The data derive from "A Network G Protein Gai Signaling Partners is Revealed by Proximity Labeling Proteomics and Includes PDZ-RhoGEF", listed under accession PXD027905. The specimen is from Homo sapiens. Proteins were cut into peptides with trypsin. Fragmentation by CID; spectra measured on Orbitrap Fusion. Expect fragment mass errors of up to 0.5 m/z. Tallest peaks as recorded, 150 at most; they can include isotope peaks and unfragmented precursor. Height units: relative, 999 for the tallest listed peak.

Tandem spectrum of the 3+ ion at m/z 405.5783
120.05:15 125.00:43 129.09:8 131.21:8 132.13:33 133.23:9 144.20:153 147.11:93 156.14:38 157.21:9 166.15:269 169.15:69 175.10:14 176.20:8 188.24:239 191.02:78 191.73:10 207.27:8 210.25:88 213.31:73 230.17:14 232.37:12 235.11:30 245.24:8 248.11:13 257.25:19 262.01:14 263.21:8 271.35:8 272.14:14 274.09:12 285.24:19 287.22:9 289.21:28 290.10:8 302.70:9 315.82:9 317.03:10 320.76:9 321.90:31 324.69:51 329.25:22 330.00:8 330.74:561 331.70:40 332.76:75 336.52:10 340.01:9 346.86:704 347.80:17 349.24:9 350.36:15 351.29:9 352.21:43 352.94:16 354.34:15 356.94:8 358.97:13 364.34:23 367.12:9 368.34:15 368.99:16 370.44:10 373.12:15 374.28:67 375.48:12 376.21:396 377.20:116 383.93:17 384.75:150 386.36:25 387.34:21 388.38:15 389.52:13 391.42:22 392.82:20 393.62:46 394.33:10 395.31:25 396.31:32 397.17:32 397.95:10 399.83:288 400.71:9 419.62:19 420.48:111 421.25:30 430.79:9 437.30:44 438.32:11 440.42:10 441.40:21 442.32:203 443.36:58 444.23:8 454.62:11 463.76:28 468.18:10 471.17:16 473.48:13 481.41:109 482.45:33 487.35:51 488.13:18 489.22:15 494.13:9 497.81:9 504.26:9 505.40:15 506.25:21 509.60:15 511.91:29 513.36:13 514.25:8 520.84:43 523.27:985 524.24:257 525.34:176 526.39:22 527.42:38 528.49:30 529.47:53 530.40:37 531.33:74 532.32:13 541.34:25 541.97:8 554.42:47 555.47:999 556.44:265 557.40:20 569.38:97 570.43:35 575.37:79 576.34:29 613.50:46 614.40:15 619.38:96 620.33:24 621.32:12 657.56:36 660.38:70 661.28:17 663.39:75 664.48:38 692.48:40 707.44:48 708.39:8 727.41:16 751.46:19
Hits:
1. (+229.16)-VLIHFSNR (confidence 99%)
Precursor error: -0.3 ppm | Share of listed intensity explained: 55% | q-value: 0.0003 | Observed mass: 1213.713 Da | Stretches of unproven order: N7-R8
Peak identities: y2 at 289.21, b1 at 329.25, y5(2+) at 330.74, b4(2+) at 346.86, y3 at 376.21, y3 isotope at 377.20, p-18(3+) at 399.83, b5(2+) at 420.48, b2 at 442.32, b2 isotope at 443.36, y4 at 523.27, y4 isotope at 524.24, a3 at 527.42, b3 at 555.47, b3 isotope at 556.44, y5 at 660.38, y5 isotope at 661.28, b4 at 692.48